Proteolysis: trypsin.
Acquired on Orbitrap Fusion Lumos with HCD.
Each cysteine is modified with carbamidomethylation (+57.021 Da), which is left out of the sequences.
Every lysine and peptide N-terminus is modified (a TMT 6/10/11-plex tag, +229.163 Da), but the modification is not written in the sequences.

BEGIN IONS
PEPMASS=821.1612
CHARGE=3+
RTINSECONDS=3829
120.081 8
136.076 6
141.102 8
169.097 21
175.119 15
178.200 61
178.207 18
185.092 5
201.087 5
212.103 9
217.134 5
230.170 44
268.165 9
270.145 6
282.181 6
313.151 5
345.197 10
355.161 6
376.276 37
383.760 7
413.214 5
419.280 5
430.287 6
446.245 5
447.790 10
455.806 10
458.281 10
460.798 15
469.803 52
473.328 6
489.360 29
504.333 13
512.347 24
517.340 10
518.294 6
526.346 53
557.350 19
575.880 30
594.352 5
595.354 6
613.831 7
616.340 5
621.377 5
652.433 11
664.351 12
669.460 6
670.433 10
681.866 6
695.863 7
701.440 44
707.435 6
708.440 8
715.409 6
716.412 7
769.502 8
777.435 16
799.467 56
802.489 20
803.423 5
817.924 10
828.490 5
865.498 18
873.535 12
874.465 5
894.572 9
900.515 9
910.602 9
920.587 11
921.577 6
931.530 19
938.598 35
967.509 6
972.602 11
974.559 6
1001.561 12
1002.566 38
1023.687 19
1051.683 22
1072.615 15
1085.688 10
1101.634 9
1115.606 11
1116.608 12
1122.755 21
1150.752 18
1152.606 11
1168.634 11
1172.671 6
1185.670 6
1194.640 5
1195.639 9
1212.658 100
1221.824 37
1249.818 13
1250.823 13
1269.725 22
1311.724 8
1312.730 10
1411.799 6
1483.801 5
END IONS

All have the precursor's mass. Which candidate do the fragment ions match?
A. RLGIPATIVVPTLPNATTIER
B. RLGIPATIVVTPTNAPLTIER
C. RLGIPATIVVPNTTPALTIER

C; RLGIPATIVVPNTTPALTIER. b and y ions that find a matching peak: 16 for A, 16 for B and 19 for C.

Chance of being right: 99%
Ions assigned:
  1212.658 y11+
  799.467 y7+
  526.346 b8++
  469.803 b7++
  230.170 whole tag
  1221.824 a10+
  938.598 b7+
  575.880 b9++
  1051.683 b8+
  1122.755 a9+
  1023.687 a8+
  1150.752 b9+
  175.119 y1+
  460.798 b7-H2O++
  1250.823 b10+ isotope
  1249.818 b10+
  1116.608 y10+ isotope
  1001.561 y9+
  972.602 b17++
  1115.606 y10+
  652.433 b4-NH3+
  920.587 b7-H2O+
  1312.730 y12+ isotope
  517.340 b8-H2O++
  268.165 int GIP
  1195.639 y11-NH3+
  900.515 y8+
  910.602 a7+
  1311.724 y12+
  383.760 b5++
  921.577 b7-NH3+
  669.460 b4+
  270.145 int PAT
  282.181 int IPA
  518.294 y4+
  419.280 b6++
  313.151 int PNT
  1194.640 y11-H2O+